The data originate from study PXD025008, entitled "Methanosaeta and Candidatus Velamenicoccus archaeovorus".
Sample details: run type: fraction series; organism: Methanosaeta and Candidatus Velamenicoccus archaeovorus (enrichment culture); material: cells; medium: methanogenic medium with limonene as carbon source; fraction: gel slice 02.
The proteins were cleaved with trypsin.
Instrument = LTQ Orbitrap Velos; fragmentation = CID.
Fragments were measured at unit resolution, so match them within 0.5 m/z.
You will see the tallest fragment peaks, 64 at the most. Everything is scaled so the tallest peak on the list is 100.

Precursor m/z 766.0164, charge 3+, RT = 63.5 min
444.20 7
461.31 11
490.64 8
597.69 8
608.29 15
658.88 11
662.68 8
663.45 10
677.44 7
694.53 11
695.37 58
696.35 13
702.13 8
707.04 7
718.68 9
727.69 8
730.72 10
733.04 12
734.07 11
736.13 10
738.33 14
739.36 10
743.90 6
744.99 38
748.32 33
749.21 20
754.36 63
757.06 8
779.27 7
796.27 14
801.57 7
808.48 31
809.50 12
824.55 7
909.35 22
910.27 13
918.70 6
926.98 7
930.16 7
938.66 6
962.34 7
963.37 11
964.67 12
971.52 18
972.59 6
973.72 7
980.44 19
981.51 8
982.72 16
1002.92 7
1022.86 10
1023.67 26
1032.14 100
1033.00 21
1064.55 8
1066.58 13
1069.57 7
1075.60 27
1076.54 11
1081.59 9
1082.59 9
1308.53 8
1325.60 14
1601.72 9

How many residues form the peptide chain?
19 residues.

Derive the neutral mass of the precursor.
From (m/z − 1.00728) × 3 we get 2295.027 Da.

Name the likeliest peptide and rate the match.
QYEDLM(ox)LATDEYLSM(ox)QVSK
Confidence: 99%

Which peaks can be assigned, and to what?
1032.14 b17^2, 695.37 y6, 744.99 b12^2, 808.48 y7, 1075.60 b18^2 or y18-H2O^2, 909.35 b7, 980.44 b8, 971.52 y8, 982.72 b16^2, 608.29 y5, 1325.60 b11, 796.27 b6, 696.35 y6 iso1, 910.27 b7 iso1, 1066.58 b18-H2O^2, 809.50 y7 iso1, 694.53 y12^2, 658.88 y11^2, 461.31 y4, 963.37 b8-NH3, 663.45 b11^2, 1601.72 b13, 1081.59 b9, 981.51 b8 iso1, 1308.53 b11-NH3, 1064.55 b9-NH3, 779.27 b6-NH3, 824.55 y14^2, 801.57 b13^2, 444.20 y4-NH3, 677.44 y6-H2O, 1002.92 y17^2, 918.70 b15^2, 972.59 y8 iso1, 938.66 y16^2